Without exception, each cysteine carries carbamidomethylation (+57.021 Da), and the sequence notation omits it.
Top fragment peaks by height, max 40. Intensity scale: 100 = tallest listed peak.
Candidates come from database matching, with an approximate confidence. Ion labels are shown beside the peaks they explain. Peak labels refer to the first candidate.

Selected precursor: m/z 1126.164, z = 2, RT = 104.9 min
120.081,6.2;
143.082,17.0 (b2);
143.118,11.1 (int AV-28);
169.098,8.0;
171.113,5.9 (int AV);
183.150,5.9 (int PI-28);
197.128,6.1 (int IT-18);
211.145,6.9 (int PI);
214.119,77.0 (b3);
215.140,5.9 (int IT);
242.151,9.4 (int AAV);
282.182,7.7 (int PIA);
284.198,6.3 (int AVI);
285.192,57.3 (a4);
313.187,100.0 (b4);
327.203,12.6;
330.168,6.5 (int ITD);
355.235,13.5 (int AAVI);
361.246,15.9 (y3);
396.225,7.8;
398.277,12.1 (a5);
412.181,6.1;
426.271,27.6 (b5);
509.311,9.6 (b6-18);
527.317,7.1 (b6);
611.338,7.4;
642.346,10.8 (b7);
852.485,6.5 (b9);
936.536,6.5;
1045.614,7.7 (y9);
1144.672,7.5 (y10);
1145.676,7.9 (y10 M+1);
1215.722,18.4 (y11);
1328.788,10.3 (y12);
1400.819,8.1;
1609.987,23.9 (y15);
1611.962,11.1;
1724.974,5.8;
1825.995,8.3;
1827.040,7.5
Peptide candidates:
1) AAAVITDPIAIAVEEILTVTIK - 99%
Modifications: none
Molecular formula: C103H179N23O32
Theoretical neutral mass: 2250.3087 Da
Share of listed intensity explained: 84%
Backbone bonds with an ion: 12 of 21
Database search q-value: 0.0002
Measured neutral mass: 2250.313 Da

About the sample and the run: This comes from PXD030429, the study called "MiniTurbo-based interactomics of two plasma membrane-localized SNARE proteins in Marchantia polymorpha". The biological material was derived from Marchantia polymorpha. enzyme=trypsin. Fragment spectra were generated by HCD and measured on Q Exactive.